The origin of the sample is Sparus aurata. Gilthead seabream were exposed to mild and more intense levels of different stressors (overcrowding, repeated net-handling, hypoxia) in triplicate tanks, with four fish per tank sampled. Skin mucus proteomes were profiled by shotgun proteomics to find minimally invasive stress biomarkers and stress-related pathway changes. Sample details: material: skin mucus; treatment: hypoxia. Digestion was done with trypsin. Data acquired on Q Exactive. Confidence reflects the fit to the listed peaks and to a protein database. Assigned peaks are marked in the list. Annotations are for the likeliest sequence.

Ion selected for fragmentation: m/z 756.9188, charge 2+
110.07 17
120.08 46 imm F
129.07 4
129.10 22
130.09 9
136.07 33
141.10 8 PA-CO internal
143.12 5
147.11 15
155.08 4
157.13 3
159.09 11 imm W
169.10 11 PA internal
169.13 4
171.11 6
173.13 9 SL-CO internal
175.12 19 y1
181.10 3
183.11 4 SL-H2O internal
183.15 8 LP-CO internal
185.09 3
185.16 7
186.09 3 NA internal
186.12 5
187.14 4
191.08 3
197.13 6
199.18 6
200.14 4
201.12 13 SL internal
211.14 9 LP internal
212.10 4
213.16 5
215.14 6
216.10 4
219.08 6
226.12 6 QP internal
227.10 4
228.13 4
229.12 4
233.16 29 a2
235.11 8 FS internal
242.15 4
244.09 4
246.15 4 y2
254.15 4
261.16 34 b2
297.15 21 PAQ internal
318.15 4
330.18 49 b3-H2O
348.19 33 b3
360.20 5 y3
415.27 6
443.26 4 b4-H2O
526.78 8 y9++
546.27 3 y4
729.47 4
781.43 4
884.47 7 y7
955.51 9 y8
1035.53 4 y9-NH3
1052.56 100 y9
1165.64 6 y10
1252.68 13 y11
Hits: {"LFSLPAQPLWNAR": "98%"}
PTMs: none
Formula: C72H109N19O17
Precursor mass error: -1.2 ppm
Matched intensity: 68%
Bonds covered: 9 of 12
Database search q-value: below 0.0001
Source protein: RAD21 cohesin complex component b (RAD21, A0A671VZ08)